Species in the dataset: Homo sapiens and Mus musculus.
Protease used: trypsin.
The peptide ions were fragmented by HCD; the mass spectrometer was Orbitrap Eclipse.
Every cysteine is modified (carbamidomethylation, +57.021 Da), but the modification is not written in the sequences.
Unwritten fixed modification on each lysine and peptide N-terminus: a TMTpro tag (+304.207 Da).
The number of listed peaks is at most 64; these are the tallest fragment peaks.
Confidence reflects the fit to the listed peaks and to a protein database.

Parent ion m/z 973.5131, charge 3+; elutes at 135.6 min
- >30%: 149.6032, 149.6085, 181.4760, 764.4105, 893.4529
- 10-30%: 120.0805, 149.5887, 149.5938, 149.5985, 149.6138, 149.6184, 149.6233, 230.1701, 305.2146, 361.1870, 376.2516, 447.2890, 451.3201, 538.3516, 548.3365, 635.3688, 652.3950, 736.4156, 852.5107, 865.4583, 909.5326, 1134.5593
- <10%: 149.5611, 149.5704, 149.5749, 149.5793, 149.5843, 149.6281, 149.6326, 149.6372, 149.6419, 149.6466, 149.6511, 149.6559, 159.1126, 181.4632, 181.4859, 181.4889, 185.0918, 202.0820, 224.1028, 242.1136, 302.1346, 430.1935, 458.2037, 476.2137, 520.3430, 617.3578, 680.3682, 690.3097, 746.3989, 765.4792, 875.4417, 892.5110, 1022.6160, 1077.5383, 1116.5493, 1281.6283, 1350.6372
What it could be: {"AATSEEPSGFSVDSNLLGSLNSK": "99%"}
Molecular formula: C113[13C]14H206N28[15N]4O45 | Mass error: +0.3 ppm | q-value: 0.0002 | From protein: Rho guanine nucleotide exchange factor 17 (Arhgef17, Q80U35) | Residues: 737-759 | Order not fixed by the main ion series: P7-S8, S11-L16
Fragment matches:
- 120.0805: immonium F
- 185.0918: int(PS)
- 202.0820: int(SN)
- 224.1028: int(PSG-H2O)
- 242.1136: int(PSG)
- 302.1346: int(SVD)
- 305.2146: whole tag
- 376.2516: b1
- 430.1935: int(DSNL)
- 447.2890: b2
- 451.3201: y1
- 476.2137: int(PSGFS)
- 520.3430: a3
- 538.3516: y2
- 548.3365: b3
- 617.3578: b4-H2O
- 635.3688: b4
- 652.3950: y3
- 736.4156: a5
- 746.3989: b5-H2O
- 764.4105: b5
- 765.4792: y4
- 852.5107: y5
- 865.4583: a6
- 875.4417: b6-H2O
- 892.5110: y6-NH3
- 893.4529: b6
- 909.5326: y6
- 1022.6160: y7
- 1077.5383: b8
- 1116.5493: b9-H2O
- 1134.5593: b9
- 1281.6283: b10